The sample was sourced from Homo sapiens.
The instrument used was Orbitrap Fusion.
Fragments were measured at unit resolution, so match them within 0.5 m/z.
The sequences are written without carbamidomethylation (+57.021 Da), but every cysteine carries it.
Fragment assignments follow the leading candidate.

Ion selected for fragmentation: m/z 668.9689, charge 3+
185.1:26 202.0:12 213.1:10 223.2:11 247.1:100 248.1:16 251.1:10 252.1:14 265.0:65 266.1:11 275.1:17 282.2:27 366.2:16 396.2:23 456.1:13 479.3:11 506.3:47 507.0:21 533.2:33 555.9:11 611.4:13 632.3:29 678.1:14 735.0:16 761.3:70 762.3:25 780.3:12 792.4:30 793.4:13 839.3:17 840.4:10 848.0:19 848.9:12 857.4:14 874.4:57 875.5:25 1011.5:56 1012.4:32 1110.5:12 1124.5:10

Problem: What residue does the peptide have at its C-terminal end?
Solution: R (arginine).

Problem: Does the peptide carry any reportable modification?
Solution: Yes, the peptide bears a heavy SILAC label on R16.

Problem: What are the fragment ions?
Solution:
| m/z | ion |
|---|---|
| 761.3 | y6 |
| 265.0 | a2 |
| 874.4 | y7 |
| 1011.5 | y8 |
| 506.3 | y8^2+ |
| 533.2 | y4 |
| 1012.4 | y8 M+1 |
| 792.4 | y13^2+ |
| 632.3 | y5 |
| 282.2 | y2 |
| 185.1 | y1 |
| 875.5 | y7 M+1 |
| 762.3 | y6 M+1 |
| 396.2 | y3 |
| 848.0 | y14-H2O^2+ |
| 275.1 | b2-H2O |
| 735.0 | y12^2+ |
| 678.1 | y11^2+ |
| 611.4 | y10-H2O^2+ |
| 1110.5 | y9 |
| 555.9 | y9^2+ |

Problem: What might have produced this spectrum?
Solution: EYEDNDEVHIEVHNPR(+10.01)
Posterior probability: 0.99

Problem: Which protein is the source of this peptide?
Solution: Cleavage and polyadenylation specificity factor subunit 3 (CPSF3, Q9UKF6), residues 434 to 449.

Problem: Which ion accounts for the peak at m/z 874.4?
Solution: m/z 874.4 is labelled y7, which refers to the last 7 residues (IEVHNPR), charge 1+.

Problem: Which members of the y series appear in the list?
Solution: y1, y2, y3, y4, y5, y6, y7, y8, y9, y11, y12 and y13.